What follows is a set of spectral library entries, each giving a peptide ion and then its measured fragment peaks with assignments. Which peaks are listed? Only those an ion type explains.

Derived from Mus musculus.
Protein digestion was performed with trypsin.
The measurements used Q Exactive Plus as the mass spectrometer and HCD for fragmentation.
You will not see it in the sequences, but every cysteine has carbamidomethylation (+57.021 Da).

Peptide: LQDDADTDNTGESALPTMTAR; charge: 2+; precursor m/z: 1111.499
175.119	9	y1
225.121	3	b2-NH3
242.149	9	b2
244.091	2	int. QD
246.155	4	y2
302.099	2	int. DDA
347.203	9	y3
357.177	2	b3
359.119	2	int. QDD
472.206	4	b4
478.245	4	y4
579.291	2	y5
676.343	100	y6
723.334	1	y14-H2O^2
789.431	20	y7
860.463	11	y8
947.494	23	y9
1076.542	6	y10
1133.560	34	y11
1216.591	1	y12-H2O
1234.609	15	y12
1348.655	20	y13
1463.677	14	y14
1546.712	2	y15-H2O
1564.727	15	y15
1661.758	2	y16-H2O
1662.732	4	y16-NH3
1679.743	12	y16
1750.793	6	y17
1865.809	5	y18
1980.844	9	y19
Chance of being right: 99%

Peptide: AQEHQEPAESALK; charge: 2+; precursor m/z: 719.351
101.071	15	Imm-Q
110.071	47	Imm-H
129.102	70	y1-H2O
130.086	43	y1-NH3
147.113	100	y1
183.077	15	b2-NH3
200.103	39	b2
217.082	16	int. ES
249.099	14	int. EH-H2O
260.197	40	y2
266.124	14	int. HQ
267.108	28	int. EH
331.233	19	y3
395.167	19	int. QEH
418.266	37	y4
466.205	33	b4
545.228	24	b10-H2O^2
547.307	13	y5
554.238	17	b10^2
555.283	58	y10^2
594.262	46	b5
610.798	17	y11-H2O^2
675.319	18	y12-NH3^2
715.398	83	y7
723.304	74	b6
826.428	17	y8-H2O
844.440	45	y8
955.476	32	y9-NH3
972.501	34	y9
1020.434	25	b9
1089.452	17	b10-H2O
1109.558	25	y10
1160.498	19	b11-H2O
1178.501	28	b11
1238.609	12	y11
1291.583	15	b12
Chance of being right: 99%

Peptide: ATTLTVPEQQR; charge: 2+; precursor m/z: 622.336
86.097	25	Imm-L/I
101.071	5	Imm-Q
102.055	3	Imm-E
145.097	4	a2
155.081	5	b2-H2O
173.091	5	b2
173.128	5	int. TV-CO
175.119	13	y1
187.144	10	int. TL-CO
201.122	4	int. TV
215.138	7	int. TL
256.128	21	b3-H2O
298.176	8	int. TVP
329.170	4	y5^2
369.211	3	b4-H2O
420.223	4	y7-H2O^2
431.235	6	y3
470.260	4	b5-H2O
640.302	9	y5-NH3
657.330	100	y5
756.398	23	y6
857.444	40	y7
970.526	8	y8
1071.572	5	y9
Chance of being right: 99%

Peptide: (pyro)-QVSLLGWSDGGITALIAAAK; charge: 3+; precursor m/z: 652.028
143.117	17	int. LG-CO
145.096	23	y3^2
147.112	28	y1
157.132	14	int. AL-CO
159.090	50	Imm-W
171.112	11	int. LG
173.091	23	int. TA
183.112	25	a2
185.127	16	int. AL
187.143	11	int. IT-CO
197.128	15	int. IT-H2O
199.179	27	int. LL-CO
200.138	12	y2-H2O
201.122	25	y2-NH3
211.106	11	b2
215.137	16	int. IT
218.149	24	y2
227.174	18	int. LL
228.133	12	int. GGI
268.164	12	int. ITA-H2O
280.127	12	b3-H2O
286.175	13	int. ITA
289.185	34	y3
298.138	25	b3
298.211	11	int. ALI
327.201	12	int. IAAA
360.222	61	y4
383.227	52	a4
393.211	58	b4-H2O
411.221	79	b4
473.306	60	y5
524.306	18	b5
581.326	12	b6
586.389	76	y6
657.425	60	y7
758.474	100	y8
928.576	11	y10
985.603	24	y11
Chance of being right: 99%